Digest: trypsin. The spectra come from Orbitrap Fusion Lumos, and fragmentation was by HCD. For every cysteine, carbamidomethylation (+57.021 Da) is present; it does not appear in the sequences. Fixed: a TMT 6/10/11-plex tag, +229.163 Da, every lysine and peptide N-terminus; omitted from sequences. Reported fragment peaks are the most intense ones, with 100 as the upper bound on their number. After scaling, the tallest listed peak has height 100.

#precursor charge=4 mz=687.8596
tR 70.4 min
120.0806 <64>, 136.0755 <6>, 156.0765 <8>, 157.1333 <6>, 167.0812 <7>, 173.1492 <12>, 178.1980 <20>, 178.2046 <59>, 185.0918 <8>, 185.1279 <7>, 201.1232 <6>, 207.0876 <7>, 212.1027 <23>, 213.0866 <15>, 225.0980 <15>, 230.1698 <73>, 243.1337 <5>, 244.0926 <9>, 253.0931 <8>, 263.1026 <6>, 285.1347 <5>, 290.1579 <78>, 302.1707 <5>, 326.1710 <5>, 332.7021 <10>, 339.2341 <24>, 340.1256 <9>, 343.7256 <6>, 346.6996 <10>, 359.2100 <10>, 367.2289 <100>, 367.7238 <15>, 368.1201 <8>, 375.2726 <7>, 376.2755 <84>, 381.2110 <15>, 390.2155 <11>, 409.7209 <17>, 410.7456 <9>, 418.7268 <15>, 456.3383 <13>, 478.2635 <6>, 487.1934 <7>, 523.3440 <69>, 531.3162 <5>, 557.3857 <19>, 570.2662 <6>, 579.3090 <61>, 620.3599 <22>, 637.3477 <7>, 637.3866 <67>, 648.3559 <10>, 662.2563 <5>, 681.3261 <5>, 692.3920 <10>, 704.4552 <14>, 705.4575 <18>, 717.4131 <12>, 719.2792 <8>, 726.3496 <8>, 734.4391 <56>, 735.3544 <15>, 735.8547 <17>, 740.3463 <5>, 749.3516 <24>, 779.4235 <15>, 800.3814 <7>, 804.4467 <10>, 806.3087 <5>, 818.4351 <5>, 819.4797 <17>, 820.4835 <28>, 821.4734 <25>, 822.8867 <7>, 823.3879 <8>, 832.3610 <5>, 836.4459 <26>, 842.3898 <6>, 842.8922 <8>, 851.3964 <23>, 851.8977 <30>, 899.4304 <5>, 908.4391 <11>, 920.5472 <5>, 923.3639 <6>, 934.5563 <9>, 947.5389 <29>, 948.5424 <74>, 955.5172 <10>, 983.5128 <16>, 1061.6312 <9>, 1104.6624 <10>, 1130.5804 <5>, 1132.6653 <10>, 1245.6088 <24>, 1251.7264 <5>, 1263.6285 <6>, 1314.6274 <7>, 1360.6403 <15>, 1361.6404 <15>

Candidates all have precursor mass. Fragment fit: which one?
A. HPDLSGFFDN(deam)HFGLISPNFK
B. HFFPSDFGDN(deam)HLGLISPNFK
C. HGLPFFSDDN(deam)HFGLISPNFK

A.

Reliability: confident, 98%
Ion assignments:
mz,ion
367.2289,b1
376.2755,y1
290.1579,b3^2+
230.1698,cleaved tag
523.3440,y2
637.3866,y3
120.0806,imm(F)
579.3090,b3
734.4391,y4
851.8977,b13^2+ 13C
836.4459,b6
821.4734,y5
339.2341,a1
749.3516,b11^2+
1245.6088,b9
851.3964,b13^2+
212.1027,internal-PN
620.3599,y3-NH3
409.7209,b6-H2O^2+
983.5128,b7
1361.6404,b10 13C
367.7238,y4^2+
1360.6403,b10
779.4235,b5
418.7268,b6^2+
225.0980,internal-N(deam)H-CO
213.0866,internal-PD
381.2110,b5-H2O^2+
717.4131,y4-NH3
390.2155,b5^2+
804.4467,y5-NH3
692.3920,b4
955.5172,a7
359.2100,y4-NH3^2+
346.6996,b4^2+
1104.6624,y8
934.5563,y6
842.8922,b13-H2O^2+ 13C
253.0931,internal-N(deam)H
185.0918,internal-SP
823.3879,b12^2+ 13C
368.1201,internal-DN(deam)H
167.0812,internal-SP-H2O
822.8867,b12^2+
263.1026,internal-FD
201.1232,internal-LS
842.3898,b13-H2O^2+
818.4351,b6-H2O
1251.7264,y9
740.3463,b11-H2O^2+
899.4304,b14-NH3^2+
326.1710,internal-PDL
1130.5804,b8
285.1347,internal-HF